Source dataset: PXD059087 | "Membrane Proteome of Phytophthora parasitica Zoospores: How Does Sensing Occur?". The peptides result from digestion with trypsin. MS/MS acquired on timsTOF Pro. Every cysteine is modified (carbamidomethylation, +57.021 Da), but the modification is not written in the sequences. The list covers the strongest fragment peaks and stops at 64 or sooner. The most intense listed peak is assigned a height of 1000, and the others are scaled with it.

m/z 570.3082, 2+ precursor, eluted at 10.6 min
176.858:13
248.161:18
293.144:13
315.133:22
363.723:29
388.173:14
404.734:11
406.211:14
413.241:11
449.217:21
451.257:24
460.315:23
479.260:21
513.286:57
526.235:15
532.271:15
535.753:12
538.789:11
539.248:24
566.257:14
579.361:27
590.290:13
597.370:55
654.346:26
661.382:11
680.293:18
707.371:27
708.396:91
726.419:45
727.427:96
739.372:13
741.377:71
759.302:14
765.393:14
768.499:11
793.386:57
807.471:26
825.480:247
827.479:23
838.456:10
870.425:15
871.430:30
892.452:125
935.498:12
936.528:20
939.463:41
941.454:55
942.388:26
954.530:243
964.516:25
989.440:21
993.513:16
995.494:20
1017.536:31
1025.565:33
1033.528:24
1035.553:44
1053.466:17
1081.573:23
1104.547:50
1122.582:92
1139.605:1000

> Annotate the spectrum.
parent = 1139.605 | y7 = 825.480 | y8 = 954.530 | b8 = 892.452 | y6-H2O = 708.396 | b7 = 793.386 | y9²⁺ = 513.286 | y5 = 597.370 | y6 = 726.419 | y9 = 1025.565 | y5-H2O = 579.361 | y7-H2O = 807.471 | y4 = 460.315 | b3 = 315.133 | internal VEHL = 479.260 | y8-H2O = 936.528 | b6 = 680.293 | y2 = 248.161 | b9 = 993.513 | a7 = 765.393 | y7²⁺ = 413.241 | y7-NH3²⁺ = 404.734

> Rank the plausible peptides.
NAEVEHLVTK (confidence 0.99)

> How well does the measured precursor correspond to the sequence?
Computed m/z 570.3064, giving +3.2 ppm error.

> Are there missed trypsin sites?
None were missed.